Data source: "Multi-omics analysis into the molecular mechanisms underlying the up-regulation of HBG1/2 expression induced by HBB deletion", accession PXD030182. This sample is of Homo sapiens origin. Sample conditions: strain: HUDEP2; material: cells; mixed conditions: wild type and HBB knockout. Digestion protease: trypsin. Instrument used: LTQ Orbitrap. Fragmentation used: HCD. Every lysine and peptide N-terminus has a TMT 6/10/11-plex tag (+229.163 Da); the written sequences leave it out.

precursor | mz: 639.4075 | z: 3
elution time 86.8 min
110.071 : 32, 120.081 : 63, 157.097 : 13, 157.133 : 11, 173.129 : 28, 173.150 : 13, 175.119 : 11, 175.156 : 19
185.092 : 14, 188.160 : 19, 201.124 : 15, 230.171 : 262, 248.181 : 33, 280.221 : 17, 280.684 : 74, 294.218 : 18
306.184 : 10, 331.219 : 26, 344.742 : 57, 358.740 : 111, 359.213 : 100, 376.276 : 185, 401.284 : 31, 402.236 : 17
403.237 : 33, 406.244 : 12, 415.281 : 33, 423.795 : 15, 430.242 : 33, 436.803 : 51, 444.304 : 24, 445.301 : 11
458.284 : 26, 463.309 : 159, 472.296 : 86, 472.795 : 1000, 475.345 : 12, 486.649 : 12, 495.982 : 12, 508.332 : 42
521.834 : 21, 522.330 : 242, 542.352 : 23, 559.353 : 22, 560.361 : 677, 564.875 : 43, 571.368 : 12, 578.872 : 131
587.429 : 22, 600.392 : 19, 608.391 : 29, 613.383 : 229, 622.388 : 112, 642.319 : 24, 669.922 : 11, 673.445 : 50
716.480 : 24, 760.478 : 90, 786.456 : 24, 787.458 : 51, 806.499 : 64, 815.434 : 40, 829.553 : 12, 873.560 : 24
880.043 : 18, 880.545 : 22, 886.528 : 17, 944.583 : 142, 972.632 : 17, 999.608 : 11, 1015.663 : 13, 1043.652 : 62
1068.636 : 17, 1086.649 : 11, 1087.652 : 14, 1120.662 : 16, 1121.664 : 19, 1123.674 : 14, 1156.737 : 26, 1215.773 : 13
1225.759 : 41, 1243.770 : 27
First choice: KEIDVISIPSK
How sure: very strong, 99%
Molecular formula: C79[13C]12H157N16[15N]3O24; Matched intensity: 74%; Backbone bonds with an ion: 10 of 10; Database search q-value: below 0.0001; Protein's organism: Homo sapiens; Order taken from the database: none
Assignments:
376.276	y1 +K
463.309	y2 +S
560.361	y3 +P
280.684	y3++
673.445	y4 +I
760.478	y5 +S
873.560	y6 +I
972.632	y7 +V
1087.652	y8 +D
587.429	b1 +K
294.218	b1++
358.740	b2++ +E
829.553	b3 +I
415.281	b3++
944.583	b4 +D
472.795	b4++
1043.652	b5 +V
522.330	b5++
1156.737	b6 +I
578.872	b6++
1243.770	b7 +S
622.388	b7++
445.301	y2-H2O
542.352	y3-H2O
1225.759	b7-H2O
613.383	b7-H2O++
669.922	b8-H2O++
1015.663	a5
1215.773	a7
157.097	int(PS-CO)
173.129	int(IS-CO)
185.092	int(PS)
201.124	int(IS)
230.171	whole tag